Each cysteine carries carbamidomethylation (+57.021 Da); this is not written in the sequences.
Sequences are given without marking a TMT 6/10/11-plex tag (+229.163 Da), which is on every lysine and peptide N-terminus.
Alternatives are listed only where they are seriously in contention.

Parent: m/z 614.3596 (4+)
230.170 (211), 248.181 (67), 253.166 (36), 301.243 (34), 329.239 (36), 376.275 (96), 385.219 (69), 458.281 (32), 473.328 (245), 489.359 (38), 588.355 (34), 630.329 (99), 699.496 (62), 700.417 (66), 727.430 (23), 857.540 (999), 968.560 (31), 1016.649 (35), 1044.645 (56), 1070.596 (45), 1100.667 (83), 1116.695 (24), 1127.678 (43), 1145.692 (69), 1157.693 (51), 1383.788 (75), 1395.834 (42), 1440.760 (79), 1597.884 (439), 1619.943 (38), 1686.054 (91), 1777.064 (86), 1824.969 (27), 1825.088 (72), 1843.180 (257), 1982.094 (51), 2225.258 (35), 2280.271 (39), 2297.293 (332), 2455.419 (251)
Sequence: VEGDLKGPEVDIRDPK
ID confidence: very strong, 99%
Monoisotopic mass: 2453.4098 Da | Error: -0.2 ppm | Share of listed intensity explained: 59% | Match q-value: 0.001 | Organism: Homo sapiens | Measured neutral mass: 2453.409 Da | Order not fixed by the main ion series: G3-D4, L5-K6, P8-E9, V10-D11, I12-R13
What each peak is:
mz,ion
230.170,intact tag
301.243,a1+
329.239,b1+
376.275,y1+
385.219,internal-DIR
458.281,b2+
473.328,y2+
588.355,y3+
630.329,b4+
727.430,y4-NH3+
857.540,y5+
1100.667,b6+
1157.693,b7+
1383.788,b9+
1597.884,b11+
1825.088,y12+
1982.094,b14+

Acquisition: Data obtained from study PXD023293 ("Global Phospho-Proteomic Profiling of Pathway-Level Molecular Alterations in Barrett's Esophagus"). The sample was taken from Homo sapiens. Recorded for this sample: material: esophageal biopsy; multiplexed: Barrett's esophagus, paired adjacent normal and non-Barrett's control biopsies. Cleavage enzyme: trypsin. Spectra from Q Exactive HF-X. Fragments with a clear isotope pattern were recalculated as singly charged ions.